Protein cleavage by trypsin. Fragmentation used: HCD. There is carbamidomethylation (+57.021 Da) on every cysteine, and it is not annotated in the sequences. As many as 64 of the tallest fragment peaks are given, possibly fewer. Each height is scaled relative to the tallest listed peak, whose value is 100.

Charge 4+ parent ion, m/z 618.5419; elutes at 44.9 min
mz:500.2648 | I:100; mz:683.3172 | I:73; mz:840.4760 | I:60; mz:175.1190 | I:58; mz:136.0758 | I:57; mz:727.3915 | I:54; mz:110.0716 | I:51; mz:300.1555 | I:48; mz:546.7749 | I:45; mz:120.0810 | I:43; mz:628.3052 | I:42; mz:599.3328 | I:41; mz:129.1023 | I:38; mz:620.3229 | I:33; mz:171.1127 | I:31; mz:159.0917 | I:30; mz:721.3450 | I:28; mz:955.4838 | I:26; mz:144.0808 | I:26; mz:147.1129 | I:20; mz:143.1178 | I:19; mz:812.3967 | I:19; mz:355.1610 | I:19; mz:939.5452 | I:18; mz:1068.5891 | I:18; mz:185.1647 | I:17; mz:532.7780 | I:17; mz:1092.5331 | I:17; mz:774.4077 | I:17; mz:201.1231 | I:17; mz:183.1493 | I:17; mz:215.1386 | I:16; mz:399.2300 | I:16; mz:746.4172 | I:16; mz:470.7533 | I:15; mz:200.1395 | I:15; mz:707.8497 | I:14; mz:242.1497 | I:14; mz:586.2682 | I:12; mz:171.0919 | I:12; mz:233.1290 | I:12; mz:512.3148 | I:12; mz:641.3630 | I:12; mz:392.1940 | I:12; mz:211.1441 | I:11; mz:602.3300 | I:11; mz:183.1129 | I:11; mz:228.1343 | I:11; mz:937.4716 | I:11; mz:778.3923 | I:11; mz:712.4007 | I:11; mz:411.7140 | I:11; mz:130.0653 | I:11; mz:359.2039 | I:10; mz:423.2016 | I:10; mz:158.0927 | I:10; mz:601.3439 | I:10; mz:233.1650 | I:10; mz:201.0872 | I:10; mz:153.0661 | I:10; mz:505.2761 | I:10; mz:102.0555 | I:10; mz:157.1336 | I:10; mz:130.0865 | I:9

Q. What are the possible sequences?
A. RLEIEAENHYWLSM[Oxidation]PYM[Oxidation]TR (0.99)

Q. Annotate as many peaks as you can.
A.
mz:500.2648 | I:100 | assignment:unknown; mz:683.3172 | I:73 | assignment:y(5); mz:840.4760 | I:60 | assignment:unknown; mz:175.1190 | I:58 | assignment:y(1); mz:136.0758 | I:57 | assignment:imm Y; mz:727.3915 | I:54 | assignment:unknown; mz:110.0716 | I:51 | assignment:imm H; mz:300.1555 | I:48 | assignment:unknown; mz:546.7749 | I:45 | assignment:b(9)^2; mz:120.0810 | I:43 | assignment:unknown; mz:628.3052 | I:42 | assignment:b(10)^2; mz:599.3328 | I:41 | assignment:unknown; mz:129.1023 | I:38 | assignment:unknown; mz:620.3229 | I:33 | assignment:unknown; mz:171.1127 | I:31 | assignment:unknown; mz:159.0917 | I:30 | assignment:imm W; mz:721.3450 | I:28 | assignment:b(11)^2; mz:955.4838 | I:26 | assignment:b(8); mz:144.0808 | I:26 | assignment:unknown; mz:147.1129 | I:20 | assignment:unknown; mz:143.1178 | I:19 | assignment:unknown; mz:812.3967 | I:19 | assignment:b(13)-18^2; mz:355.1610 | I:19 | assignment:unknown; mz:939.5452 | I:18 | assignment:unknown; mz:1068.5891 | I:18 | assignment:unknown; mz:185.1647 | I:17 | assignment:unknown; mz:532.7780 | I:17 | assignment:unknown; mz:1092.5331 | I:17 | assignment:b(9); mz:774.4077 | I:17 | assignment:unknown; mz:201.1231 | I:17 | assignment:unknown; mz:183.1493 | I:17 | assignment:unknown; mz:215.1386 | I:16 | assignment:unknown; mz:399.2300 | I:16 | assignment:b(3); mz:746.4172 | I:16 | assignment:unknown; mz:470.7533 | I:15 | assignment:unknown; mz:200.1395 | I:15 | assignment:unknown; mz:707.8497 | I:14 | assignment:unknown; mz:242.1497 | I:14 | assignment:unknown; mz:586.2682 | I:12 | assignment:y(4); mz:171.0919 | I:12 | assignment:unknown; mz:233.1290 | I:12 | assignment:unknown; mz:512.3148 | I:12 | assignment:b(4); mz:641.3630 | I:12 | assignment:b(5); mz:392.1940 | I:12 | assignment:unknown; mz:211.1441 | I:11 | assignment:unknown; mz:602.3300 | I:11 | assignment:unknown; mz:183.1129 | I:11 | assignment:unknown; mz:228.1343 | I:11 | assignment:unknown; mz:937.4716 | I:11 | assignment:b(8)-18; mz:778.3923 | I:11 | assignment:unknown; mz:712.4007 | I:11 | assignment:b(6); mz:411.7140 | I:11 | assignment:unknown; mz:130.0653 | I:11 | assignment:unknown; mz:359.2039 | I:10 | assignment:y(3)-64; mz:423.2016 | I:10 | assignment:y(3); mz:158.0927 | I:10 | assignment:y(1)-17; mz:601.3439 | I:10 | assignment:unknown; mz:233.1650 | I:10 | assignment:unknown; mz:201.0872 | I:10 | assignment:unknown; mz:153.0661 | I:10 | assignment:unknown; mz:505.2761 | I:10 | assignment:unknown; mz:102.0555 | I:10 | assignment:imm E; mz:157.1336 | I:10 | assignment:unknown; mz:130.0865 | I:9 | assignment:unknown

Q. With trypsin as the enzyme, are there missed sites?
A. Cleavage was missed after R1, for a total of 1.